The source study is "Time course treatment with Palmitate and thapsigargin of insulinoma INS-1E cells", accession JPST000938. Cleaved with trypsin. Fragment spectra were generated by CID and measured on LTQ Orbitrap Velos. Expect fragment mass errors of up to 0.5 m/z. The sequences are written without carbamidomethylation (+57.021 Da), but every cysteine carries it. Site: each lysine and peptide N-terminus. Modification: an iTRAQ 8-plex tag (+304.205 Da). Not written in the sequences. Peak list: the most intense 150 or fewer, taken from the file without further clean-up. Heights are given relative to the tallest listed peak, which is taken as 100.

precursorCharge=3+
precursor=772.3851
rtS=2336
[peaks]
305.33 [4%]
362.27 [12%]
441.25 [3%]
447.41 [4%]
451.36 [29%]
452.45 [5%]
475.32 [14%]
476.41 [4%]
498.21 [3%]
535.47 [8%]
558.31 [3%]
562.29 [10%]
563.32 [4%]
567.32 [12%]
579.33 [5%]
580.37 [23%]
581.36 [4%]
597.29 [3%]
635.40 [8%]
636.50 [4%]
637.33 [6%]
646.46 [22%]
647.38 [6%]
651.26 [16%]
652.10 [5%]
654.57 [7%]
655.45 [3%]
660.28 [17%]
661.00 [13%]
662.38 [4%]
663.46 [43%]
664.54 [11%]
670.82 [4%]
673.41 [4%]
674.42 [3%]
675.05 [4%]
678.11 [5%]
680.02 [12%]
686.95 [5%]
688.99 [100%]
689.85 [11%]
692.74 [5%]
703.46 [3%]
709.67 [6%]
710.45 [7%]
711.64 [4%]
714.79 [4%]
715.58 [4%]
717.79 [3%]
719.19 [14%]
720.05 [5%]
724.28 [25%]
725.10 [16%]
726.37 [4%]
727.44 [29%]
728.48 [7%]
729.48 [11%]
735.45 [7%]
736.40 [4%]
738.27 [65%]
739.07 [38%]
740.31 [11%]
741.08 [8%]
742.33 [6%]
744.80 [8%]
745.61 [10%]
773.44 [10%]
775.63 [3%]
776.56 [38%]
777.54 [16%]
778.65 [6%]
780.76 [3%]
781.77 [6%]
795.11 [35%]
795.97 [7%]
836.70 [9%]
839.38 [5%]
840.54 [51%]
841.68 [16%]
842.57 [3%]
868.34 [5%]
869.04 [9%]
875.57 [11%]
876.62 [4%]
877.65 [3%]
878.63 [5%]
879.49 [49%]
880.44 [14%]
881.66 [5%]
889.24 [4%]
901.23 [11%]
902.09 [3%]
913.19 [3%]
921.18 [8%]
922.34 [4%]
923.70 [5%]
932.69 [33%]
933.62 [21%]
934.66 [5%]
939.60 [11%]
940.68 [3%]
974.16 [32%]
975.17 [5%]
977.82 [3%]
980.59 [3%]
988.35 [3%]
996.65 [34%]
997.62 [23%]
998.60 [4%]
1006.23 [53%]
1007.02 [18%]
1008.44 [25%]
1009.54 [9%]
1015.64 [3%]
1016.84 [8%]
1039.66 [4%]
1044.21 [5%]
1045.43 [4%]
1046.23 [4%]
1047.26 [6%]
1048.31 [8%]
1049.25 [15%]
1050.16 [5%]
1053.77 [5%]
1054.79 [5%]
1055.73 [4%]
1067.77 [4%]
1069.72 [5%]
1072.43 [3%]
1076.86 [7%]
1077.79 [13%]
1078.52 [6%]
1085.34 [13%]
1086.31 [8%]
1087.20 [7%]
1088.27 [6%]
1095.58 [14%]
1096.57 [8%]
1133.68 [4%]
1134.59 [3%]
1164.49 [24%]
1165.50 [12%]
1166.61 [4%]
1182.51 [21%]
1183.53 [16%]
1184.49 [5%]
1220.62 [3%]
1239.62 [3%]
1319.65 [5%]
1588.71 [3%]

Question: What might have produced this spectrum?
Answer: GICEDESSHGVIM(ox)EK - confident

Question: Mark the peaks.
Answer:
* 362.27 = b1
* 447.41 = a2
* 451.36 = y1
* 452.45 = y1 13C
* 475.32 = b2
* 476.41 = b2 13C
* 562.29 = y2-18
* 563.32 = y2-18 13C
* 567.32 = y7^2
* 580.37 = y2
* 581.36 = y2 13C
* 635.40 = b3
* 636.50 = b3 13C
* 660.28 = b9^2
* 680.02 = b10-18^2
* 688.99 = b10^2
* 719.19 = y10^2
* 727.44 = y3
* 728.48 = y3 13C
* 729.48 = b11-18^2
* 738.27 = b11^2
* 776.56 = y11^2
* 795.11 = b12^2
* 840.54 = y4
* 841.68 = y4 13C
* 879.49 = b5
* 880.44 = b5 13C
* 932.69 = b14^2
* 939.60 = y5
* 940.68 = y5 13C
* 996.65 = y6
* 997.62 = y6 13C
* 1008.44 = b6
* 1009.54 = b6 13C
* 1095.58 = b7
* 1096.57 = b7 13C
* 1133.68 = y7
* 1134.59 = y7 13C
* 1182.51 = b8
* 1183.53 = b8 13C
* 1220.62 = y8
* 1319.65 = b9
* 1588.71 = b12

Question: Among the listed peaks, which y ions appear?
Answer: y1, y2, y3, y4, y5, y6, y7, y8, y10 and y11.

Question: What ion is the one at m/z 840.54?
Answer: Assignment for m/z 840.54: y4, i.e. the last 4 residues (IMEK), charge 1+.

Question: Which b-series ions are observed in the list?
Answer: b1, b2, b3, b5, b6, b7, b8, b9, b10, b11, b12 and b14.

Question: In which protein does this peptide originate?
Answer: Paternally-expressed gene 3 protein (Peg3, A0A8I5Y6D0, Rattus norvegicus), residues 260 to 274.